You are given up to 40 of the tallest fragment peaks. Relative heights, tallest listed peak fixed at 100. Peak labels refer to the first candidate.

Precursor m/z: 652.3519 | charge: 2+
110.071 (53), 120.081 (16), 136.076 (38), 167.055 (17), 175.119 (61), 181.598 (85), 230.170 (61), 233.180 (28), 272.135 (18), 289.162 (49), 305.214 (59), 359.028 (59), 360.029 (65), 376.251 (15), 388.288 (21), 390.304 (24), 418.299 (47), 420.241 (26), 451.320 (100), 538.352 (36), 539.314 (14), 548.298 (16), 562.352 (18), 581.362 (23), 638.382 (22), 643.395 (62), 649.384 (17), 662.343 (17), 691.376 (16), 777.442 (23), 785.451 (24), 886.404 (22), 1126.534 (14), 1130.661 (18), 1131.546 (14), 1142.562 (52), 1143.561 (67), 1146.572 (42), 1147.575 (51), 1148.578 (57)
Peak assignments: y1 at 175.12, y2 at 289.16, y7 at 886.40, b1 at 418.30, b2 at 581.36, b3 at 638.38, b4 at 785.45, y2-NH3 at 272.14, a1 at 390.30, imm F at 120.08, imm Y at 136.08, tag ion at 305.21
Shortlist: {"(+304.21)-LYGFTENR": "99%"}
Modified residues: a TMTpro tag on the N-terminus
Molecular formula: C53[13C]7H91N13[15N]2O17
Calculated mass: 1302.6893 Da
Precursor error: -0.0 ppm
Explained intensity: 27%
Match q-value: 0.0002
Measured neutral mass: 1302.689 Da
Order taken from the database: T5-E6

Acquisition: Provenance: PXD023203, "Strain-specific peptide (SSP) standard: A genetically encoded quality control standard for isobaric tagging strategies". Material from Mus musculus was analysed. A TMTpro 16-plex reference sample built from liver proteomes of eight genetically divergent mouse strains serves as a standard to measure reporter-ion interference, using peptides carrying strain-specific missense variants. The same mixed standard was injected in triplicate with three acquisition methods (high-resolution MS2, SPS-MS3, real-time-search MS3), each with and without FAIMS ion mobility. Recorded for this sample: material: liver; mixed channels: liver from 8 mouse strains (129S1/SvImJ, A/J, C57BL/6J, CAST/EiJ, NOD/ShiLtJ, NZO/HlLtJ, PWK/PhJ, WSB/EiJ). The protease here was trypsin. Instrument: Orbitrap Eclipse, HCD.